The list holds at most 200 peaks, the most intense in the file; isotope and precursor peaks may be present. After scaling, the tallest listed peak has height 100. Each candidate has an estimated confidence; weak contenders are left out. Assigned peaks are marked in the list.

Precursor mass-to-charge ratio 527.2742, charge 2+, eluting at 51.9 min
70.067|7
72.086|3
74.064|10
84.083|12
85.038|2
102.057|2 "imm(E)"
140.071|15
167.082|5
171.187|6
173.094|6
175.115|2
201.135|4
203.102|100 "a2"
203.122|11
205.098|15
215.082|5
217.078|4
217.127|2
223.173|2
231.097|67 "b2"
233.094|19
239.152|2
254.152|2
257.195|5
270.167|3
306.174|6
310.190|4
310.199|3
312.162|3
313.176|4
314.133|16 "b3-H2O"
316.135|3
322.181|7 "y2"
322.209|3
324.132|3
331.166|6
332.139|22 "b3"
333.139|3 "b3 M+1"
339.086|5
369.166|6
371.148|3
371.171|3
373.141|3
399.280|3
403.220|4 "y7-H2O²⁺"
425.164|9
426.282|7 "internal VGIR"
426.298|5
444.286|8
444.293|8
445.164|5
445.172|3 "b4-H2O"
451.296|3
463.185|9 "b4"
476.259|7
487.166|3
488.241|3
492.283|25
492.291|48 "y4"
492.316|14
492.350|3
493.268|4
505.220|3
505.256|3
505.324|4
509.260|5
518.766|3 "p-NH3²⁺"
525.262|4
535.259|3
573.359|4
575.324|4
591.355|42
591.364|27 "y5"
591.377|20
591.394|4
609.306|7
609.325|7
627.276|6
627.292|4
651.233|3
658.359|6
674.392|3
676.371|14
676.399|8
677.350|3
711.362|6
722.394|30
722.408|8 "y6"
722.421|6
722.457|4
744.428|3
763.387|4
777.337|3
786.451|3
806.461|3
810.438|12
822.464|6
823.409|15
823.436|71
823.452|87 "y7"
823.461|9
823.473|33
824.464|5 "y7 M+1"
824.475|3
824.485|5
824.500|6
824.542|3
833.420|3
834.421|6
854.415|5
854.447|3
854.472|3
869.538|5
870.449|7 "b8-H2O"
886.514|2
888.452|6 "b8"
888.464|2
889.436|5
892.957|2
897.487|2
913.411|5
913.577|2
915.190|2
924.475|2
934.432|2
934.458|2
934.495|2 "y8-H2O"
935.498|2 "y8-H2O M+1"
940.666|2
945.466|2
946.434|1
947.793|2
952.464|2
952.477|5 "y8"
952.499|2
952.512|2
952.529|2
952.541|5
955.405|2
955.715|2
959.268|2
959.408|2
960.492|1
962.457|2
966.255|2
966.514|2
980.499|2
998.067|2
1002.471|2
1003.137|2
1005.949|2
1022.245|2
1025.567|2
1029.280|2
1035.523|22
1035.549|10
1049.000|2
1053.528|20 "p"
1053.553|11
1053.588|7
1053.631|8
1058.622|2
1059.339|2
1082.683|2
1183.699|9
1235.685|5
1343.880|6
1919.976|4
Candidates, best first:
* TETMVGIRF [99%]
Modifications: none; Formula: C46H76N12O14S; Protein: Sentrin-specific protease 2 (SENP2, Q9HC62); Location: 299-307; Measured neutral mass: 1052.534 Da; Order not shown by the fragments: G6-I7

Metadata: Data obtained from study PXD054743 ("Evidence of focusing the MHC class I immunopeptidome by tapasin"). Species sampled: Homo sapiens. Recorded for this sample: strain: LCL 721.220; material: B-lymphoblast cell line; genotype: HLA-B*44:05 W147A mutant with tapasin; extract: MHC class I immunoaffinity purified peptides, acid eluted; fraction: 3. Prep note: protease digestion skipped. Note that the instrument was TripleTOF 5600.